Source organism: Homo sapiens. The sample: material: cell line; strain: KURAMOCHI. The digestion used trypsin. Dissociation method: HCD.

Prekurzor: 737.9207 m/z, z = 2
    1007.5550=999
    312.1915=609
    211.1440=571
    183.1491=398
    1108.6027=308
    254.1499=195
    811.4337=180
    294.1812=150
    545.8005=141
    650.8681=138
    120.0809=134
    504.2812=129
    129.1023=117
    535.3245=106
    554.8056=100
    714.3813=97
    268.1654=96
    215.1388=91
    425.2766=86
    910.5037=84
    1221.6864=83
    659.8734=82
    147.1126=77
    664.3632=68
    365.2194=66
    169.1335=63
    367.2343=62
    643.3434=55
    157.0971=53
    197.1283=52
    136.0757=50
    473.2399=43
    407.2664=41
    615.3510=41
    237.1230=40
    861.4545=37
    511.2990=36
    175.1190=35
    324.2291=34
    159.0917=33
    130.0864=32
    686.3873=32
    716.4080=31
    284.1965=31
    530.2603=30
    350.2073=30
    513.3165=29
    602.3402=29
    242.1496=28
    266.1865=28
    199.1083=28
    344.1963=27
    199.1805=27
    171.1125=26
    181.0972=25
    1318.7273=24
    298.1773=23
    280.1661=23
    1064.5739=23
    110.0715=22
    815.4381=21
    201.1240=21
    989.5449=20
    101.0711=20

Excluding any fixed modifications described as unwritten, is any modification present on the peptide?
Yes, it carries carbamylation on the N-terminus.

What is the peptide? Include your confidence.
[Carbamyl]-LPLTPVFEGLAFK, probability 99%

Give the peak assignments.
{"immonium F": 120.0809, "a1": 129.1023, "y1-NH3": 130.0864, "y1": 147.1126, "b1": 157.0971, "internal PV-CO": 169.1335, "internal GL": 171.1125, "internal TP-H2O": 181.0972, "internal PL-CO": 183.1491, "internal PV": 197.1283, "internal TP": 199.1083, "internal PL": 211.1440, "internal LT": 215.1388, "internal GLA": 242.1496, "b2": 254.1499, "internal TPV-H2O": 280.1661, "y2": 294.1812, "internal TPV": 298.1773, "internal PLT": 312.1915, "internal PVF": 344.1963, "y3": 365.2194, "b3": 367.2343, "internal PVFE": 473.2399, "y9++": 504.2812, "internal PVFEG": 530.2603, "y5": 535.3245, "y10-H2O++": 545.8005, "y10++": 554.8056, "y11-H2O++": 602.3402, "internal PVFEGL": 643.3434, "y12-H2O++": 650.8681, "y12++": 659.8734, "y6": 664.3632, "y7": 811.4337, "y8": 910.5037, "y9-H2O": 989.5449, "y9": 1007.5550, "y10": 1108.6027, "y11": 1221.6864}

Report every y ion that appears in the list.
y1, y2, y3, y5, y6, y7, y8, y9, y10, y11 and y12.